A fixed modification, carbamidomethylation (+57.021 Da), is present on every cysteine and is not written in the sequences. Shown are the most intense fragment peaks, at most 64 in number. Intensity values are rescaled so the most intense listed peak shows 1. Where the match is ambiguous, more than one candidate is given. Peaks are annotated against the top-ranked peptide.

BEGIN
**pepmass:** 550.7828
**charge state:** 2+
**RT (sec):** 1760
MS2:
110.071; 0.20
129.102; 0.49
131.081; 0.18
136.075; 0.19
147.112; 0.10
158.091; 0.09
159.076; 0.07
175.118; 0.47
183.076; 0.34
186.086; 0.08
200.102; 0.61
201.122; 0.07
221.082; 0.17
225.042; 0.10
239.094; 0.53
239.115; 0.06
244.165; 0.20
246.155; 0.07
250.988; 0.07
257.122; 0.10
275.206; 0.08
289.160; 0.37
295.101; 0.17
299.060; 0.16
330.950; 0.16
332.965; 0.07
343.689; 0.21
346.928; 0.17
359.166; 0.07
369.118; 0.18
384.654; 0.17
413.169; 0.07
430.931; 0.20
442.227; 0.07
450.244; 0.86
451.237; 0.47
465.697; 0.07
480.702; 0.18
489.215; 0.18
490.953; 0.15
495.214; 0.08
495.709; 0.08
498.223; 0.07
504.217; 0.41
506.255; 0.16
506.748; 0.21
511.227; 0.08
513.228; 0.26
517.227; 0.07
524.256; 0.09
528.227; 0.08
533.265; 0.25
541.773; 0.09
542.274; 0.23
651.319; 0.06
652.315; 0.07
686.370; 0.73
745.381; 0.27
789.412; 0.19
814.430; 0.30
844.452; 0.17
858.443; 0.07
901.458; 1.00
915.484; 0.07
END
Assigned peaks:
- 175.118: y(1)
- 246.155: y(2)
- 450.244: y(4)
- 686.370: y(6)
- 343.689: y(6)²⁺
- 814.430: y(7)
- 901.458: y(8)
- 451.237: y(8)²⁺
- 200.102: b(2)
- 651.319: b(6)
- 158.091: y(1)-NH3
- 442.227: y(8)-H2O²⁺
- 506.255: y(9)-H2O²⁺
- 506.748: y(9)-NH3²⁺
- 183.076: b(2)-NH3
- 541.773: prec-H2O²⁺
- 110.071: H immonium
Peptide: AQSQHVGFAR (99%)
Protein match: Zinc finger MYM-type protein 4 (ZMYM4, Q5VZL5)
Protein's organism: Homo sapiens
Neutral mass: 1099.551 Da
Order taken from the database: A1-Q2, H5-V6, G7-F8

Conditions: The sample material stems from Homo sapiens. Fragmentation mode: HCD.